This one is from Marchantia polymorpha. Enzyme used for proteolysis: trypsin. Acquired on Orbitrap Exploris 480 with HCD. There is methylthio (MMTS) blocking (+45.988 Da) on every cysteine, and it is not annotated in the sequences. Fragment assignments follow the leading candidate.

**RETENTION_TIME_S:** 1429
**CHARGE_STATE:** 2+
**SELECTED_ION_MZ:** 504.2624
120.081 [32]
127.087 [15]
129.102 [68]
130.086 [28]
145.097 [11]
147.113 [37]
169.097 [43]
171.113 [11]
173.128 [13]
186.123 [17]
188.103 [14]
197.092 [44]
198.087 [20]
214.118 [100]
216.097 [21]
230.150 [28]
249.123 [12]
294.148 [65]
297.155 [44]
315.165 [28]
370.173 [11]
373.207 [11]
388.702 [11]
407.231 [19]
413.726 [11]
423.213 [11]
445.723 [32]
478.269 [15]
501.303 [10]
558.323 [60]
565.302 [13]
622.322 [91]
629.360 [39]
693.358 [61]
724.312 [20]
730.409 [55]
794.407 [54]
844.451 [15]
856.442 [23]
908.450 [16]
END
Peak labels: y1 +K 147.113, y2 +M[Oxidation] 294.148, y3 +I 407.231, y4 +A 478.269, y5 +S 565.302, y6 +G 622.322, y7 +A 693.358, y8 +T 794.407, y9 +N 908.450, b2 +VN 214.118, b3 +T 315.165, y1-H2O 129.102, y1-NH3 130.086, y2-CH4SO 230.150, y5-CH4SO 501.303, y6-CH4SO 558.323, y7-CH4SO 629.360, y8-CH4SO 730.409, y8-H2O^2+ 388.702, y9-CH4SO 844.451, y9-H2O^2+ 445.723, b2-NH3 197.092, b3-H2O 297.155, a2 186.123, internal-NT-CO 188.103, internal-NT-H2O 198.087, internal-NT 216.097
What it could be:
* VNTAGSAIM[Oxidation]K: 0.99
Mods: oxidation on M9
Formula: C41H74N12O15S
Calculated mass: 1006.5117 Da
Precursor error: -1.5 ppm
Backbone bonds with an ion: 9 of 9
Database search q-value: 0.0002
Order taken from the database: none